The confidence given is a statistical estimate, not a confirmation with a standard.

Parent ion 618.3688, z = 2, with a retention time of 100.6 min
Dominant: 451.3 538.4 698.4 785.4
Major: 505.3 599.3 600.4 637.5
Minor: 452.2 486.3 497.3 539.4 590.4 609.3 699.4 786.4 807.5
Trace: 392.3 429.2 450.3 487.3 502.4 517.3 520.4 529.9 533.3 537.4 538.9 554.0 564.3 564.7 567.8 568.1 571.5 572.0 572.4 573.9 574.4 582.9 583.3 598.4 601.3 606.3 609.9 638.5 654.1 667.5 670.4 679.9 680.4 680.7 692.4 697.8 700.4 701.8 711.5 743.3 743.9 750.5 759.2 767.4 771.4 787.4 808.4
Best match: [Acetyl]-SLWGLVSK[TMTpro]
Est. probability: 0.99
Other candidates: n/a
Mods: acetylation on the N-terminus and a TMTpro tag on K8
Elemental formula: C52[13C]7H95N11[15N]2O15
Theoretical neutral mass: 1234.7246 Da
Error: -1.3 ppm
Cleavages seen: 5 of 7
Protein match: Signal transducer and activator of transcription 6 (STAT6, P42226)
Position in protein: 2-9
Protein's organism: Homo sapiens
Labelled peaks:
b3 429.2
y1 451.3
y1 iso1 452.2
b4 486.3
y2 538.4
b5 599.3
y3 637.5
y3 iso1 638.5
b6-H2O 680.4
b6 698.4
b6 iso1 699.4
y4 750.5
b7 785.4
b7 iso1 786.4
y5 807.5
y5 iso1 808.4

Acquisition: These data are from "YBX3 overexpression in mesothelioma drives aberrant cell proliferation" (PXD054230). This sample is of Homo sapiens origin. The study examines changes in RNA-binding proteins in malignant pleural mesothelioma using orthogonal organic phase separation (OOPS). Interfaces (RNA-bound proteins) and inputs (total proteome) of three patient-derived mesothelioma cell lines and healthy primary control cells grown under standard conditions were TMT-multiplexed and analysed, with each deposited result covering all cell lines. Experimental condition: material: cultured cells; mixed conditions: mesothelioma patient-derived cell lines 7T, 8T, 13T and healthy primary control cells. Proteolysis was carried out with trypsin. Spectra were recorded on Orbitrap Fusion Lumos using CID fragmentation. Expect fragment mass errors of up to 0.5 m/z.